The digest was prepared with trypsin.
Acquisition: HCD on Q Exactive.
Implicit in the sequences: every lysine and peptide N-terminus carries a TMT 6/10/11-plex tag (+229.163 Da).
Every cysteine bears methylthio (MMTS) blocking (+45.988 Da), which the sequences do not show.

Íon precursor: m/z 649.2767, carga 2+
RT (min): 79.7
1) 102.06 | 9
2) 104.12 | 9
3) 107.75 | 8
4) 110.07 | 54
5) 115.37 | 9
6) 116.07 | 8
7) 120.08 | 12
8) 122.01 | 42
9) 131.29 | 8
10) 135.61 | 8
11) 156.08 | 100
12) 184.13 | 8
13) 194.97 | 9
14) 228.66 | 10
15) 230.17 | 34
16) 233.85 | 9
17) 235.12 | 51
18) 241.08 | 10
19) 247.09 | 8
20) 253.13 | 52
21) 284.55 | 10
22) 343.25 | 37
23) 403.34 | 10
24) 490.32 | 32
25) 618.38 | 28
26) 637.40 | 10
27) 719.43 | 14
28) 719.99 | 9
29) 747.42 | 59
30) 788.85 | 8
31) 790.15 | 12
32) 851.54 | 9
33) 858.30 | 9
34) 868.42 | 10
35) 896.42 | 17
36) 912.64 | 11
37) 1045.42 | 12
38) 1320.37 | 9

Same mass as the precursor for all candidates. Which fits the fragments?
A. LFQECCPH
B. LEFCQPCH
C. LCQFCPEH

Answer: A (LFQECCPH).

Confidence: secure, 99%
Fragment assignments: y1 at 156.08, b4 at 747.42, immonium H at 110.07, y2 at 253.13, y2-H2O at 235.12, b1 at 343.25, cleaved tag at 230.17, b2 at 490.32, b3 at 618.38, b5 at 896.42, a4 at 719.43, b6 at 1045.42, immonium F at 120.08, a5 at 868.42, immonium E at 102.06